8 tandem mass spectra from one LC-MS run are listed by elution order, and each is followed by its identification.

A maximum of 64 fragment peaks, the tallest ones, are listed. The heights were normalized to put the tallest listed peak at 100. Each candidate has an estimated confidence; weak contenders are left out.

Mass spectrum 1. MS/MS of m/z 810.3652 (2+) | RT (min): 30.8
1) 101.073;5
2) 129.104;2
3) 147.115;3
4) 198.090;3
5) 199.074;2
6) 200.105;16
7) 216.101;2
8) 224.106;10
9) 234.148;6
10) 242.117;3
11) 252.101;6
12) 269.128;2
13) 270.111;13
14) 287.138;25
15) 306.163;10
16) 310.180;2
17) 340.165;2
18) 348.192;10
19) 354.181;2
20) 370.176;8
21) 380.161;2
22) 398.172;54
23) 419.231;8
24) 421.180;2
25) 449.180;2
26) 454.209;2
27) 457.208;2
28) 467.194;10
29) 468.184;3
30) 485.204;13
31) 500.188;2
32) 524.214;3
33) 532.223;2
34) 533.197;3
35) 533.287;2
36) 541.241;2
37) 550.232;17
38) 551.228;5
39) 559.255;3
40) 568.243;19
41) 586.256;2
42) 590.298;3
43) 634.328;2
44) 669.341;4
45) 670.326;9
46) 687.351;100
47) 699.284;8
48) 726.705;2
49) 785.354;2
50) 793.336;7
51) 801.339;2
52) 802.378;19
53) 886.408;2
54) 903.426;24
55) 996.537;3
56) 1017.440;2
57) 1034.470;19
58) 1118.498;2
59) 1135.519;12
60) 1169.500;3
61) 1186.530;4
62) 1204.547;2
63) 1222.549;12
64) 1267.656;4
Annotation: 147.12: y1 +K; 234.15: y2 +S; 348.19: y3 +N; 419.23: y4 +A; 590.30: y6 +GN; 687.35: y7 +P; 802.38: y8 +D; 903.43: y9 +T; 1034.47: y10 +M; 1135.52: y11 +T; 1222.55: y12 +S; 199.07: b2 +(-17.03)-QS; 270.11: b3 +A; 398.17: b4 +Q; 485.20: b5 +S; 586.26: b6 +T; 129.10: y1-H2O; 669.34: y7-H2O; 670.33: y7-NH3; 785.35: y8-NH3; 886.41: y9-NH3; 1017.44: y10-NH3; 1118.50: y11-NH3; 559.26: y11-H2O++; 1204.55: y12-H2O; 252.10: b3-H2O; 380.16: b4-H2O; 467.19: b5-H2O; 568.24: b6-H2O; 699.28: b7-H2O; 242.12: a3; 370.18: a4; 457.21: a5; 198.09: internal QS-H2O; 200.11: internal AQ; 216.10: internal QS; 269.13: internal PGN; 287.14: internal SAQ; 340.17: internal PGNA; 421.18: internal STMT; 454.21: internal PGNAN; 541.24: internal PGNANS; 101.07: Imm-Q
Interpretation: (-17.03)-QSAQSTMTDPGNANSK
Chance of being right: 0.99
Molecular formula: C63H102N20O28S; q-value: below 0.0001

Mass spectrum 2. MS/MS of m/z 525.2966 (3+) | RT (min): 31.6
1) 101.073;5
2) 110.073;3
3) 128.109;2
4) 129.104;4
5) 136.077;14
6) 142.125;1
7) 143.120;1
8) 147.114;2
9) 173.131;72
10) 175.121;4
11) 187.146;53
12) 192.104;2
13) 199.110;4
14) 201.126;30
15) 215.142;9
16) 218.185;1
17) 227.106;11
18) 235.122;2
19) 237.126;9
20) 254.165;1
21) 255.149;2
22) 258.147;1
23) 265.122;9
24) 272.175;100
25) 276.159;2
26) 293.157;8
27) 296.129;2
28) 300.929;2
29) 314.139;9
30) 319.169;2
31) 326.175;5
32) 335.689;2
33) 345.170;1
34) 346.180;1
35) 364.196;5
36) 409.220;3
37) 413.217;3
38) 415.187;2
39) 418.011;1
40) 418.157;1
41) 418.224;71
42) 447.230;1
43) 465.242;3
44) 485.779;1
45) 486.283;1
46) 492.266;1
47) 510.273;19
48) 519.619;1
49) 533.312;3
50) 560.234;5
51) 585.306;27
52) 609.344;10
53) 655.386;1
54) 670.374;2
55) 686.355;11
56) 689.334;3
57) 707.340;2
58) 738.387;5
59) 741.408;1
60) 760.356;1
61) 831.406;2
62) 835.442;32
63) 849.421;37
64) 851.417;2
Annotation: 175.12: y1 +R; 533.31: y5; 670.37: y6 +H; 335.69: y6++; 741.41: y7 +A; 101.07: a2; 519.62: p-NH3+++; 110.07: Imm-H
Interpretation: AGHNQLIVAHGSTLR
Chance of being right: 0.90
Molecular formula: C67H112N24O20; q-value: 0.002
Apparently also in the isolation window: TIPEVPHEK/2 at m/z 525.29, with 147.11: y1; 215.14: b2; 276.16: y2; 413.22: y3; 510.27: y4; 609.34: y5; 738.39: y6; 835.44: y7

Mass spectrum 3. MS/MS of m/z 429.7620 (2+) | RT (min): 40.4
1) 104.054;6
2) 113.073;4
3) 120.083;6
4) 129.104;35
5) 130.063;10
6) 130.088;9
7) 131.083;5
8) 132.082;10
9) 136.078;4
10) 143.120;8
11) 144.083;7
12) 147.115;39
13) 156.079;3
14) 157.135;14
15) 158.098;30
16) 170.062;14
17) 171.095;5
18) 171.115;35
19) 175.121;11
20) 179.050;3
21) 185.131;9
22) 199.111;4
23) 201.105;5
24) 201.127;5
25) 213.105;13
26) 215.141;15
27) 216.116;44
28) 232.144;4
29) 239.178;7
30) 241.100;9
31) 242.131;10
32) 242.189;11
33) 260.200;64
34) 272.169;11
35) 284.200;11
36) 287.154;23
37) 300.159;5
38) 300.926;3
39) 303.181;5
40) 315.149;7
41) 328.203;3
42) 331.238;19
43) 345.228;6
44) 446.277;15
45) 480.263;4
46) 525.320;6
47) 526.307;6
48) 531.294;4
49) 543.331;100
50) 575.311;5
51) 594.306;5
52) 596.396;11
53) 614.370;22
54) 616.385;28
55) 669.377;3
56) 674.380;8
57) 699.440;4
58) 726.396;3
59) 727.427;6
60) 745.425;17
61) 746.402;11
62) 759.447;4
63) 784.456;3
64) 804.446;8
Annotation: 175.12: y1 +R; 345.23: y3 +GI; 446.28: y4 +T; 616.39: y6 +GI; 745.43: y7 +E; 300.16: b3 +IEG; 328.20: y3-NH3; 215.14: a2
Interpretation: IEGITGIR
Chance of being right: 0.90
Molecular formula: C37H67N11O12; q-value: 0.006

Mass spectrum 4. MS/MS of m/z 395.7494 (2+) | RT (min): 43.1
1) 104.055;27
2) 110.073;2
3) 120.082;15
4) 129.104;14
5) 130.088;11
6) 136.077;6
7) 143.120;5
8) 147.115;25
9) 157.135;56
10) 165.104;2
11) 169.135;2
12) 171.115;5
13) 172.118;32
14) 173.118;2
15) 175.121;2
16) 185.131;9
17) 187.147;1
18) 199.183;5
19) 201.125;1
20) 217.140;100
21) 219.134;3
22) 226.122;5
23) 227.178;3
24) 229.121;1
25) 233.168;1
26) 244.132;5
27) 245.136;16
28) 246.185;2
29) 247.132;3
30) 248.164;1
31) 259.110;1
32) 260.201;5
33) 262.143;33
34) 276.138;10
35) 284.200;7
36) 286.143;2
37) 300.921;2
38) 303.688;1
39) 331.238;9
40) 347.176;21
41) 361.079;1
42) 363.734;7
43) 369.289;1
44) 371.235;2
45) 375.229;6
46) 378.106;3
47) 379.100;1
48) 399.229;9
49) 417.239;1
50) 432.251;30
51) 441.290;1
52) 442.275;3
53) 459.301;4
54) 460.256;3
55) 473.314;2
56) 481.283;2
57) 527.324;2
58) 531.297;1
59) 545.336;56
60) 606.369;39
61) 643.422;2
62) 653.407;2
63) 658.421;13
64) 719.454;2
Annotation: 147.12: y1 +K; 260.20: y2 +I; 331.24: y3 +A; 459.30: y4 +Q; 606.37: y5 +F; 303.69: y5++; 719.45: y6 +I; 185.13: b2 +AI; 460.26: b4 +FQ; 531.30: b5 +A; 129.10: y1-H2O; 130.09: y1-NH3; 441.29: y4-H2O; 442.28: y4-NH3; 157.14: a2; 347.18: internal FQA; 120.08: Imm-F
Interpretation: AIFQAIK
Chance of being right: 0.99
Molecular formula: C38H63N9O9; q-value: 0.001

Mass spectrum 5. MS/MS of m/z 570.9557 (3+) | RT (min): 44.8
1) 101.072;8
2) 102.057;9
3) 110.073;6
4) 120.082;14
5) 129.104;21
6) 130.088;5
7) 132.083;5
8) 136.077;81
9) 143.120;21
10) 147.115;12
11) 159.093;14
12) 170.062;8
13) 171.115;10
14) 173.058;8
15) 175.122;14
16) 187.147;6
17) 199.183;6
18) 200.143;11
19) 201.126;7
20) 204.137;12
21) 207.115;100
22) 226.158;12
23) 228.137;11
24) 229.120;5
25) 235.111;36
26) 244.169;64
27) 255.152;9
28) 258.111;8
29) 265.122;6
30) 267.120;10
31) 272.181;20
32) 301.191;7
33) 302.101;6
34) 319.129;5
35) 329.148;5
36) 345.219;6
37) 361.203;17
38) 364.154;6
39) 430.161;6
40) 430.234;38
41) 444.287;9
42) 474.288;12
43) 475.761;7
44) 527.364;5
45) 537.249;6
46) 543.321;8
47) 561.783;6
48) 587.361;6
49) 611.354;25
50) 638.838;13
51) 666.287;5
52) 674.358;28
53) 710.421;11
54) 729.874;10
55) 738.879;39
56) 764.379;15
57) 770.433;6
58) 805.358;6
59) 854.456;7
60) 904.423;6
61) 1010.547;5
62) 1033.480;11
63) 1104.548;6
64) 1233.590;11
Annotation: 147.12: y1 +K; 244.17: y2 +P; 345.22: y3 +T; 444.29: y4 +V; 638.84: y11++; 674.36: y12++ +A; 738.88: y13++ +E; 235.11: b2 +AY; 364.15: b3 +E; 129.10: y1-H2O; 130.09: y1-NH3; 226.16: y2-H2O; 729.87: y13-H2O++; 207.12: a2; 173.06: internal GD; 201.13: internal VT; 258.11: internal EAG; 302.10: internal GDE; 102.06: Imm-E; 120.08: Imm-F; 136.08: Imm-Y
Interpretation: AYEAGDEIRFDVTPK
Chance of being right: 0.99
Molecular formula: C76H115N19O26; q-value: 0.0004

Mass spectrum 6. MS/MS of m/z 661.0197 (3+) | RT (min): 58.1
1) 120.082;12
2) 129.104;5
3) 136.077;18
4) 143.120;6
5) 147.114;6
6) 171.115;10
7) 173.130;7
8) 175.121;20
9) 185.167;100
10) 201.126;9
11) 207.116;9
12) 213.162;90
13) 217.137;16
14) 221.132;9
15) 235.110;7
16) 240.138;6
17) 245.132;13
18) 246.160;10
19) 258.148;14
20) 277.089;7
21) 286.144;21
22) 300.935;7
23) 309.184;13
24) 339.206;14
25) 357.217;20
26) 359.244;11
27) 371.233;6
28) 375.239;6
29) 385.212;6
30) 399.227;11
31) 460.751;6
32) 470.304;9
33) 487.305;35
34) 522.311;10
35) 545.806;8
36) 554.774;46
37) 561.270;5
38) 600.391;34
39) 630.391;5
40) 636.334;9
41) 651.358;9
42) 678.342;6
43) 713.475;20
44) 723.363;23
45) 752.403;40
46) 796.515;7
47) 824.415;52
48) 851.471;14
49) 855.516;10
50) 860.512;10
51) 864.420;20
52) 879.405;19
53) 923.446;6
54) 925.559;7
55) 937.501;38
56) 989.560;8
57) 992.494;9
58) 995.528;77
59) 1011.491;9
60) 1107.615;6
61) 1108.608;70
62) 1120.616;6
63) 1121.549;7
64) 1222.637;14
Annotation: 175.12: y1 +R; 246.16: y2 +A; 359.24: y3 +I; 487.31: y4 +Q; 600.39: y5 +I; 713.48: y6 +L; 860.51: y7 +M(+15.99); 989.56: y8 +E; 240.14: b4++; 879.41: b8; 992.49: b9 +L; 1121.55: b10 +E; 561.27: b10++; 796.52: y7-CH4SO; 925.56: y8-CH4SO; 201.13: a2
Interpretation: LDHLNDNGLEM(+15.99)LIQIAR
Chance of being right: 0.99
Molecular formula: C84H141N25O28S; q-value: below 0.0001
Apparently also in the isolation window: LVIGSVTEFVTR/2 at m/z 660.89, with 213.16: b2; 375.24: y3; 470.30: b5; 522.31: y4; 651.36: y5; 752.40: y6; 851.47: y7; 995.53: y9; 1108.61: y10

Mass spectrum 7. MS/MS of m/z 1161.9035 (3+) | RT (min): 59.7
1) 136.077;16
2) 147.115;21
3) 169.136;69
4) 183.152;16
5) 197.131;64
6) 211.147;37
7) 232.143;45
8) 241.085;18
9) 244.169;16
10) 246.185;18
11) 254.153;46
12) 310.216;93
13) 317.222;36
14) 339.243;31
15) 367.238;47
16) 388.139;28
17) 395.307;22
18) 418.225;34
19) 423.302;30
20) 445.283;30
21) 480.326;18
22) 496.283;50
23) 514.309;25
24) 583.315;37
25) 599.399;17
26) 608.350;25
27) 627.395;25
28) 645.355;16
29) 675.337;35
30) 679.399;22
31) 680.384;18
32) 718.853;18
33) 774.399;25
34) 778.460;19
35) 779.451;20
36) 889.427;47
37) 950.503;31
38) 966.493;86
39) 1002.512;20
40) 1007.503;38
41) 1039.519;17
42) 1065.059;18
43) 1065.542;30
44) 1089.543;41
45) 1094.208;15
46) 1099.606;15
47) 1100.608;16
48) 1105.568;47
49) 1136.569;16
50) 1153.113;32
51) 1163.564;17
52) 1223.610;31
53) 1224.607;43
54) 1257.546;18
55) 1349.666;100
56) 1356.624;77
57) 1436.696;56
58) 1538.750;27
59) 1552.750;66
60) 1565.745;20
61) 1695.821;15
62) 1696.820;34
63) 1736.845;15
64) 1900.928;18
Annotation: 232.14: y2 +GR; 418.23: y3 +W; 645.36: y5 +NL; 774.40: y6 +E; 889.43: y7 +D; 1002.51: y8 +I; 1089.54: y9 +S; 1349.67: y11 +PY; 675.34: y11++; 1436.70: y12 +S; 718.85: y12++; 1565.75: y13 +E; 966.49: y17++; 388.14: b3 +EEE; 1257.55: b11; 1356.62: b12 +V; 1552.75: b14 +PV; 1007.50: y18-NH3++; 1105.57: y20-NH3++; 241.09: b2-H2O; 169.14: internal VP-CO; 197.13: internal VP; 254.15: internal PVG; 367.24: internal PVGL; 496.28: internal PVGLE; 583.32: internal PVGLES; 136.08: Imm-Y
Interpretation: EEEIAYAAEHNVPVPVGLESPYSIDENLWGR
Chance of being right: 0.90
Molecular formula: C156H231N39O52; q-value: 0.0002; From protein: Argininosuccinate synthase (argG, A0AB35FXF0); Protein positions: 152-182
Apparently also in the isolation window: IPVLGFGTWQSADGDVAYQAVK/2 at m/z 1161.61, with 147.12: y1; 211.15: b2; 246.19: y2; 310.22: b3; 317.22: y3; 423.30: b4; 445.28: y4; 480.33: b5; 608.35: y5; 627.40: b6; 778.46: y7; 950.50: y9; 1065.54: y10; 1099.61: b10; 1136.57: y11; 1223.61: y12; 1695.82: y16

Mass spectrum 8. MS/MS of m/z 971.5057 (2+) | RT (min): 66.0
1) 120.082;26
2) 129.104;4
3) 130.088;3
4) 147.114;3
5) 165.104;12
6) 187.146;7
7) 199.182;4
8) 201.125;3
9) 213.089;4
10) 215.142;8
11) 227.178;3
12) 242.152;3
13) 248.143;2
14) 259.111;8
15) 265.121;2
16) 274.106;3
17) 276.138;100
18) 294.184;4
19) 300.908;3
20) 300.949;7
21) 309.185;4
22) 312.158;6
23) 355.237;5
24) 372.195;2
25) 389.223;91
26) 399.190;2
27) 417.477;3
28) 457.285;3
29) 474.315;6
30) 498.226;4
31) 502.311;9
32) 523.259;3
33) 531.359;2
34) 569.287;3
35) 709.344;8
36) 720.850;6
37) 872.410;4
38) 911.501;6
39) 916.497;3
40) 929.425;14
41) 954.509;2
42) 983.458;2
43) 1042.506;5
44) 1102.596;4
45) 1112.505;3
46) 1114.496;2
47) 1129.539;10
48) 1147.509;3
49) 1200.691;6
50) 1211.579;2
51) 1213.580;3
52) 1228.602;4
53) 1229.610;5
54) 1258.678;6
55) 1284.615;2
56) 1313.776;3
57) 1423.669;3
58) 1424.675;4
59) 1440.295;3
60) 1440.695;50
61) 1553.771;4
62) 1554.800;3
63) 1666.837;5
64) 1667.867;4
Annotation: 147.11: y1 +K; 294.18: y2 +F; 523.26: y4 +ND; 709.34: y5 +W; 872.41: y6 +Y; 929.43: y7 +G; 1042.51: y8 +I; 1129.54: y9 +S; 1228.60: y10 +V; 1440.70: y12 +PD; 720.85: y12++; 1553.77: y13 +L; 1666.84: y14 +L; 276.14: b2 +FQ; 389.22: b3 +L; 502.31: b4 +L; 129.10: y1-H2O; 130.09: y1-NH3; 1112.51: y9-NH3; 1211.58: y10-NH3; 1423.67: y12-NH3; 259.11: b2-NH3; 372.20: b3-NH3; 248.14: a2; 474.32: a4; 199.18: internal LL-CO; 201.13: internal SI; 213.09: internal PD; 227.18: internal LL; 242.15: internal QL; 312.16: internal PDV; 355.24: internal QLL; 399.19: internal PDVS; 120.08: Imm-F; 1229.61: y10 isotope; 1424.68: y12-NH3 isotope
Interpretation: FQLLPDVSIGYWNDFK
Chance of being right: 0.99
Molecular formula: C94H132N20O25; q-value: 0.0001

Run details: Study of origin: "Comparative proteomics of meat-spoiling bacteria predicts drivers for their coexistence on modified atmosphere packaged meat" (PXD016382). Sample details: material: bacterial cells; medium: meat simulation medium; time: exponential growth phase. The protease here was trypsin. These are HCD spectra acquired on Q Exactive HF-X.